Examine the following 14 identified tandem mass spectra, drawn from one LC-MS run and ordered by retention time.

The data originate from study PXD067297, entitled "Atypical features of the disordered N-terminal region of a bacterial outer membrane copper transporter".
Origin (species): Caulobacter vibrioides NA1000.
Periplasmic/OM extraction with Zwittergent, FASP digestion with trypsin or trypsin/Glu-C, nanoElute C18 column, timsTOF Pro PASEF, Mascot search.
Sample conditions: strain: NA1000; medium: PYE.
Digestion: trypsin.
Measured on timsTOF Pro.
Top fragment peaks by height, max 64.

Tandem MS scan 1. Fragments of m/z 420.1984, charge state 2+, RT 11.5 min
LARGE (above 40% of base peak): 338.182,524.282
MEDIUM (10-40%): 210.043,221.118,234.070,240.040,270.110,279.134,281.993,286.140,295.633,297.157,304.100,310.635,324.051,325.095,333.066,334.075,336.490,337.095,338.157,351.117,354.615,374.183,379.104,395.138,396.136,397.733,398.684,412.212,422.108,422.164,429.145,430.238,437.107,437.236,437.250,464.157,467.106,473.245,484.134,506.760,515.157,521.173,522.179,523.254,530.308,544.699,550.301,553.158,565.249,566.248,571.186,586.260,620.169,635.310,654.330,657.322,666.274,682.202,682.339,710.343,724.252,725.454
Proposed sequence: EGESVYR (95%)
Theoretical neutral mass: 838.3821 Da; Backbone bonds with an ion: 4 of 6
Ions assigned:
y2: 338.18
y3: 437.25
y4: 524.28
y5-H2O: 635.31
y6: 710.34

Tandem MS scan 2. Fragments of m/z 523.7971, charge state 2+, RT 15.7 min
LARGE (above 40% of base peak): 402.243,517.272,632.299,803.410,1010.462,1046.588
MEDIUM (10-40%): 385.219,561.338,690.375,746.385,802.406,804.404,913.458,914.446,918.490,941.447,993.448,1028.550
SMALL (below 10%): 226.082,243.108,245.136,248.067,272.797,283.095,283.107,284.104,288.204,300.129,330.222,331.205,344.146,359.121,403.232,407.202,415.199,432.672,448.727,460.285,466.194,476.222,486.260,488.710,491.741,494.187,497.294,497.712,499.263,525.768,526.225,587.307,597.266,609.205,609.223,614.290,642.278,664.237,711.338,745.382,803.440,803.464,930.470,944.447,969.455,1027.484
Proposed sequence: KDIETATLR (90%)
Theoretical neutral mass: 1045.5768 Da; Backbone bonds with an ion: 6 of 8
Ions assigned:
y2: 288.20
y4: 460.29
b4: 486.26
y5: 561.34
b5: 587.31
y6: 690.38
y7: 803.46
y8: 918.49
precursor: 1046.59
Probably co-isolated: NQGLDDAGVR, charge 2, m/z 522.76; its peaks: b2 243.11, b3 300.13, y5 517.27, y6 632.30, y7 745.38, y8 802.41, y9 930.47

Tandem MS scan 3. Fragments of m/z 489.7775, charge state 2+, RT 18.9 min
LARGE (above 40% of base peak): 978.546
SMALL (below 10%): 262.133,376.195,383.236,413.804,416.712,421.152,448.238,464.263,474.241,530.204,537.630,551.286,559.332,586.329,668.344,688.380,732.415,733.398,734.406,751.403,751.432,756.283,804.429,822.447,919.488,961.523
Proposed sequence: RASISAFAR (90%)
Theoretical neutral mass: 977.5407 Da; Backbone bonds with an ion: 7 of 8
Ions assigned:
y3-NH3: 376.20
y4: 464.26
y5: 551.29
b6: 586.33
b7: 733.40
y7: 751.40
b8: 804.43
y8: 822.45
precursor: 978.55

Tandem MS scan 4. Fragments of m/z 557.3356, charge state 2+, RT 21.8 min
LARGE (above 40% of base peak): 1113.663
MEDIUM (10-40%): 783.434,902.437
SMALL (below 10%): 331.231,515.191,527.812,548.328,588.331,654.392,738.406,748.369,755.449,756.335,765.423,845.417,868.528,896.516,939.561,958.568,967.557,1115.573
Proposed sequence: RPVLSTELAK (90%)
Theoretical neutral mass: 1112.6554 Da; Backbone bonds with an ion: 4 of 9
Ions assigned:
y3: 331.23
precursor-H2O++: 548.33
b6: 654.39
b7-H2O: 765.42
b7: 783.43
a8: 868.53
b8: 896.52
a9: 939.56
b9: 967.56
precursor: 1113.66

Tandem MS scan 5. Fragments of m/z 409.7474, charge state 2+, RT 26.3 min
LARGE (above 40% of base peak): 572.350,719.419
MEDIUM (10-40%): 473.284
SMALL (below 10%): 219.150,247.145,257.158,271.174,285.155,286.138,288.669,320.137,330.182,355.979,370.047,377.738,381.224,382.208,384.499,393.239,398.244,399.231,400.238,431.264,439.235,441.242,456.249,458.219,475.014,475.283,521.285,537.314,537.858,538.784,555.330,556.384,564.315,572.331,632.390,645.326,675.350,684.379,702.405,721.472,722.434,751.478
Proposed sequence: VFVGQLR (98%)
Theoretical neutral mass: 817.4810 Da; Backbone bonds with an ion: 3 of 6
Ions assigned:
a2: 219.15
b2: 247.15
y2-NH3: 271.17
internal VGQ: 285.16
y3-NH3: 399.23
y4-NH3: 456.25
y4: 473.28
y5-NH3: 555.33
y5: 572.35
y6-NH3: 702.41
y6: 719.42

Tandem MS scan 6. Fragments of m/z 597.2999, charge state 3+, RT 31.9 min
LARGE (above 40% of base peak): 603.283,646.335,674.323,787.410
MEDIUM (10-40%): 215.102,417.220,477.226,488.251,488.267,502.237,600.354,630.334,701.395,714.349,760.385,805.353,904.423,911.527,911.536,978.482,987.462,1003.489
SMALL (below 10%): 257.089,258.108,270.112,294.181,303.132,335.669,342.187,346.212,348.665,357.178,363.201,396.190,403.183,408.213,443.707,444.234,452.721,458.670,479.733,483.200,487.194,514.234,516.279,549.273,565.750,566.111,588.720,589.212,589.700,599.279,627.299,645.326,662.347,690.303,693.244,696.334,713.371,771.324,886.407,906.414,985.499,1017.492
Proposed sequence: QIGSASTC[Carbamidomethyl]VVIADAANGR (90%)
Theoretical neutral mass: 1788.8788 Da; Backbone bonds with an ion: 8 of 17
Ions assigned:
internal ADA: 258.11
internal GSAS: 303.13
y4: 417.22
y5: 488.25
y6: 603.28
b7-H2O: 627.30
b7: 645.33
y7: 674.32
y8: 787.41
b8: 805.35
b9-H2O: 886.41
b9: 904.42
b10: 1003.49

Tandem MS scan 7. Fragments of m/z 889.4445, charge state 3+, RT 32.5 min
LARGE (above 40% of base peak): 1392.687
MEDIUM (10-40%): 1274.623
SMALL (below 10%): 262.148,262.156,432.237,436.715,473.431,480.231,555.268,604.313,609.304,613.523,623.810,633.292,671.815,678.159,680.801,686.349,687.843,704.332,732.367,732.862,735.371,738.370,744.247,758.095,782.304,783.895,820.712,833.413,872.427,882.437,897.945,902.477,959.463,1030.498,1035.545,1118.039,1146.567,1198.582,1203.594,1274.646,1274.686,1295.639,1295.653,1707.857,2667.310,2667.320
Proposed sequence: GAFRPQVFEGGGAPPPAASPAAAANDSR (90%)
Theoretical neutral mass: 2665.2997 Da; Backbone bonds with an ion: 12 of 27
Ions assigned:
y2: 262.15
b4: 432.24
y9++: 436.72
y10++: 480.23
y6: 633.29
b14++: 686.35
y15-H2O++: 687.84
y7: 704.33
y16++: 732.37
y9: 872.43
b19++: 897.95
y10: 959.46
y11: 1030.50
y24++: 1118.04
b11: 1146.57
y13: 1198.58
b12: 1203.59
b13: 1274.62
y14: 1295.64
y15: 1392.69
b18: 1707.86

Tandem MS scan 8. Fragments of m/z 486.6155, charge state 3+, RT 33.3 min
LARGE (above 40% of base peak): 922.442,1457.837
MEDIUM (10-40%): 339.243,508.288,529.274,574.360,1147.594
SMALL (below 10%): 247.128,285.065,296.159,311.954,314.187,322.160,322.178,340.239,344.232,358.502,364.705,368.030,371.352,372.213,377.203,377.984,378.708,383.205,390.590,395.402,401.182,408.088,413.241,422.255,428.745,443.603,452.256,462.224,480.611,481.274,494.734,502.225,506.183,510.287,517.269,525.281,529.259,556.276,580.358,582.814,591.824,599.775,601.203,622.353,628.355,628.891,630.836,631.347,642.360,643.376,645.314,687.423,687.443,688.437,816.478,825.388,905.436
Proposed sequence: ERDKLELSLGGIK (90%)
Theoretical neutral mass: 1456.8249 Da; Backbone bonds with an ion: 6 of 12
Ions assigned:
b6-H2O++: 377.20
b3: 401.18
y12+++: 443.60
precursor-H2O+++: 480.61
b4: 529.27
y6: 574.36
b5: 642.36
y7: 687.44
y8: 816.48
precursor: 1457.84

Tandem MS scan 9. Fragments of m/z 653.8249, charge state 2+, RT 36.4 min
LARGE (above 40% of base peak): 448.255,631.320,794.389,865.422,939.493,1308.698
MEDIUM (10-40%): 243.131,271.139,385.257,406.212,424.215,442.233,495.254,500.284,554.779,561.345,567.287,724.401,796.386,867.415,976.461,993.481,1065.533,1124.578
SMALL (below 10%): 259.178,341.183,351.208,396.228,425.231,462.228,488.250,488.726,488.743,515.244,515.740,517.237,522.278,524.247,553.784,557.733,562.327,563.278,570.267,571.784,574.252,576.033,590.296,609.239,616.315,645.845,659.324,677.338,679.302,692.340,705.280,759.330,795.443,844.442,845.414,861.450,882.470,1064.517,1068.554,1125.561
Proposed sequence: ELAQAYMDLPR (99%)
Theoretical neutral mass: 1305.6387 Da; Backbone bonds with an ion: 7 of 10
Ions assigned:
b2: 243.13
internal AQA: 271.14
y3: 385.26
b4-H2O: 424.22
b4: 442.23
y8-NH3++: 488.73
b5-H2O: 495.25
y4: 500.28
y9-NH3++: 524.25
y5: 631.32
y6: 794.39
y7: 865.42
y8-NH3: 976.46
y8: 993.48
y9: 1064.52

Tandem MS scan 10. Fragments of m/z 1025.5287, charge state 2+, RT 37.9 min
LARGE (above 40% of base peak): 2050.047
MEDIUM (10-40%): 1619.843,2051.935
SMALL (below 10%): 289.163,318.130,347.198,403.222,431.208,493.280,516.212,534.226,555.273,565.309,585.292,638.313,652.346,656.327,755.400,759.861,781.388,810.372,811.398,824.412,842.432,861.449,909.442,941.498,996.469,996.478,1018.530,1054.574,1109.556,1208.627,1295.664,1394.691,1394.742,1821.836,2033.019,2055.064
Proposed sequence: LSETPGAVSVISQESYINR (99%)
Theoretical neutral mass: 2049.0378 Da; Backbone bonds with an ion: 12 of 18
Ions assigned:
y2: 289.16
internal SET: 318.13
a4: 403.22
b4: 431.21
y9++: 555.27
y4: 565.31
b6: 585.29
b7-H2O: 638.31
y5: 652.35
b7: 656.33
b8: 755.40
y6: 781.39
b9-H2O: 824.41
b9: 842.43
y7: 909.44
b10: 941.50
y8: 996.48
b11: 1054.57
y9: 1109.56
y10: 1208.63
y11: 1295.66
y12: 1394.74
y15: 1619.84
precursor: 2050.05

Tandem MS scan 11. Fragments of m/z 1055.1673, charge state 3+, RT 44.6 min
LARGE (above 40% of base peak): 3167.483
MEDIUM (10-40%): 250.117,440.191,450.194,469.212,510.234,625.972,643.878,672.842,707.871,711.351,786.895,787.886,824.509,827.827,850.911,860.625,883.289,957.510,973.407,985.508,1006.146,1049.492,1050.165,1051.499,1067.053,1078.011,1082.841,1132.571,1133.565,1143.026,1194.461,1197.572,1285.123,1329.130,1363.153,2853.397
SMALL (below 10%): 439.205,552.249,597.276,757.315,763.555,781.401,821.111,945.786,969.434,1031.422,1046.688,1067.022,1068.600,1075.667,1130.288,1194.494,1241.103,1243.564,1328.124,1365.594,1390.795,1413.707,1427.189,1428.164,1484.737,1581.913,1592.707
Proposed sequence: FYQASSSEMYGLVQHPIQSETTPFYPR (90%)
Theoretical neutral mass: 3162.4757 Da; Backbone bonds with an ion: 10 of 26
Ions assigned:
b3: 439.21
b4: 510.23
b5: 597.28
y13++: 786.90
y14++: 850.91
y17++: 985.51
y26+++: 1006.15
b9: 1031.42
precursor-NH3+++: 1049.49
y18++: 1067.05
y19++: 1132.57
b10: 1194.46
y24++: 1363.15
y25++: 1427.19
y25: 2853.40

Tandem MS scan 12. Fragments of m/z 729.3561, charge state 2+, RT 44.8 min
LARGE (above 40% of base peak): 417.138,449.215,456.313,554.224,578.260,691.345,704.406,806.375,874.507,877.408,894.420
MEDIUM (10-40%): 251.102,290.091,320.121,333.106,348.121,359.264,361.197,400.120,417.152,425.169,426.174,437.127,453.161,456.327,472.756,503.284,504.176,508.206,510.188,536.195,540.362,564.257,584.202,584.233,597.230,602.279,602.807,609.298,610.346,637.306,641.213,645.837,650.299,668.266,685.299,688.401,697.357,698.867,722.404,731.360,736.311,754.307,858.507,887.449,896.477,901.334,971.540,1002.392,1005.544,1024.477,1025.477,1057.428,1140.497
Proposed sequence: SSDYMGLM[Oxidation]TPVLK (99%)
Theoretical neutral mass: 1456.6942 Da; Backbone bonds with an ion: 7 of 12
Ions assigned:
y3: 359.26
a4: 425.17
b4: 453.16
y4: 456.31
y9++: 503.28
b5: 584.20
b6: 641.21
precursor-CH4SO++: 697.36
y6: 704.41
b7: 754.31
y8: 874.51
b8: 901.33
b9: 1002.39
y9: 1005.54

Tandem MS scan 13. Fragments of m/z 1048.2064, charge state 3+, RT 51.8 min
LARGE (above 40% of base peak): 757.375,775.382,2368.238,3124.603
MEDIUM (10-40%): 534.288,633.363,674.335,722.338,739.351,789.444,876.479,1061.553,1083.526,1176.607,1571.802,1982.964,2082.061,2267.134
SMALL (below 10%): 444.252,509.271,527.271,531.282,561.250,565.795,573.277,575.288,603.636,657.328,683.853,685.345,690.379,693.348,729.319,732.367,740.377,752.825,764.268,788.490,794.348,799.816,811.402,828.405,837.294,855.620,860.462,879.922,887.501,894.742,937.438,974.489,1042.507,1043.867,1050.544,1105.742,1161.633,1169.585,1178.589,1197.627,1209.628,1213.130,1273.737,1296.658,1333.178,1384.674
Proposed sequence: TQLTETTPPNLSTWGQNLVNASVGVTNTAK (90%)
Theoretical neutral mass: 3141.5942 Da; Backbone bonds with an ion: 13 of 29
Ions assigned:
b4: 444.25
internal PPNLS: 509.27
y11++: 531.28
y5: 534.29
b5: 573.28
y6: 633.36
b6: 674.34
y7: 690.38
b7-H2O: 757.38
b7: 775.38
y8: 789.44
y9: 876.48
y11: 1061.55
b10: 1083.53
b11-H2O: 1178.59
b13: 1384.67
precursor++: 1571.80
b18: 1982.96
b19: 2082.06
b21: 2267.13
y23: 2368.24

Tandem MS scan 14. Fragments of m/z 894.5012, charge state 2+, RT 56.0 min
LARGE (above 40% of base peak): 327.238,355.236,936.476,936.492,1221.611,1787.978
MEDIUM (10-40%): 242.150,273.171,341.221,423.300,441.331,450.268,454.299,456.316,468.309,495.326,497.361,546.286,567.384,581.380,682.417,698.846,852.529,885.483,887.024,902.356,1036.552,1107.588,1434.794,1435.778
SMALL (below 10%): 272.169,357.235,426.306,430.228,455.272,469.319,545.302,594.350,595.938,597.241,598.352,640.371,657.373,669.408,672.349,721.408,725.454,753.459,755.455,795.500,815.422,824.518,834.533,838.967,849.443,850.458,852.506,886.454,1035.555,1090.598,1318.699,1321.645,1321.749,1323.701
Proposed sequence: LAGILVDAVSETFTVPR (99%)
Theoretical neutral mass: 1786.9829 Da; Backbone bonds with an ion: 9 of 16
Ions assigned:
b3: 242.15
y2: 272.17
a4: 327.24
b4: 355.24
b5: 468.31
b6: 567.38
b7: 682.42
a8: 725.45
b8: 753.46
y7: 849.44
b9: 852.53
precursor-H2O++: 885.48
y8: 936.48
y9: 1035.56
y11: 1221.61